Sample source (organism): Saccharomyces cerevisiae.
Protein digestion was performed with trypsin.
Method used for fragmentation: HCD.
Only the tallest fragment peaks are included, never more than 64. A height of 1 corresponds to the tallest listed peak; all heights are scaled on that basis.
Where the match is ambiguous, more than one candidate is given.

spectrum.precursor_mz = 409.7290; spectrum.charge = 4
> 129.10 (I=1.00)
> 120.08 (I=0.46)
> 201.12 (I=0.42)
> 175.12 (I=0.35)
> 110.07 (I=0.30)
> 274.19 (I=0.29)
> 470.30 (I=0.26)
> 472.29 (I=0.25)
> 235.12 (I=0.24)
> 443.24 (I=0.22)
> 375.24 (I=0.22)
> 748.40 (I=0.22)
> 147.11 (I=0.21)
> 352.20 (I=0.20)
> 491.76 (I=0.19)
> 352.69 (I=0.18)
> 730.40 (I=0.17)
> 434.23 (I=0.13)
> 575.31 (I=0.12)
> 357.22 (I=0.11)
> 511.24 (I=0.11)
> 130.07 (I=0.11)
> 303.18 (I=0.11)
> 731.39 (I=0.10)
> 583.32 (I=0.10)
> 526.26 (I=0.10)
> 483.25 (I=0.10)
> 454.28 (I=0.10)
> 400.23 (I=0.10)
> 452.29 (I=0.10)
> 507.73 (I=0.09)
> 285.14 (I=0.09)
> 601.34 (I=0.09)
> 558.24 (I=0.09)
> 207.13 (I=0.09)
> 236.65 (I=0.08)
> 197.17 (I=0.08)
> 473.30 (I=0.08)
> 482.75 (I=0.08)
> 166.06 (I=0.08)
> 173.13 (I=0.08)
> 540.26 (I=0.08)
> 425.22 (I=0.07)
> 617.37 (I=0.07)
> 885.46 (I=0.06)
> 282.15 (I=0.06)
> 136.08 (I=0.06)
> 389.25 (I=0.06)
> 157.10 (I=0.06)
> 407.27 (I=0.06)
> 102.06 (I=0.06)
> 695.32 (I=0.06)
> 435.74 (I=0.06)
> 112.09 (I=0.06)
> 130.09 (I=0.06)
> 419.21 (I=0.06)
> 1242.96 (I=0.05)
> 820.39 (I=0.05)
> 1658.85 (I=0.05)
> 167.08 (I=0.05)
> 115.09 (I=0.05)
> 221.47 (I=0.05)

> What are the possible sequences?
1) DLKLPSPHFEPTVR	99%

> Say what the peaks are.
102.06 (E immonium) | 110.07 (H immonium) | 112.09 (R-17 immonium) | 120.08 (F immonium) | 175.12 (y1) | 201.12 (a2) | 207.13 (int(PH-28)) | 235.12 (int(PH)) | 236.65 (y4^2) | 274.19 (y2) | 282.15 (int(PSP)) | 285.14 (int(HF)) | 357.22 (b3) | 375.24 (y3) | 419.21 (int(PSPH)) | 434.23 (y7-18^2) | 435.74 (b8-18^2) | 443.24 (y7^2) | 452.29 (b4-18) | 454.28 (y4-18) | 470.30 (b4) | 472.29 (y4) | 482.75 (y8-18^2) | 483.25 (y8-17^2) | 491.76 (y8^2) | 511.24 (int(PHFE)) | 583.32 (y5-18) | 601.34 (y5) | 695.32 (int(PSPHFE)) | 730.40 (y6-18) | 731.39 (b13^2) | 748.40 (y6) | 885.46 (y7)

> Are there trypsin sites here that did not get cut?
1 missed: after K3.

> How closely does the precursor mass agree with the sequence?
Compared with the calculated m/z (409.7268), the error amounts to +5.4 ppm.

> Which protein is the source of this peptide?
Large ribosomal subunit protein bL27m (MRP7, P12687), residues 114 to 127.

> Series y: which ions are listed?
y1, y2, y3, y4, y5, y6, y7 and y8.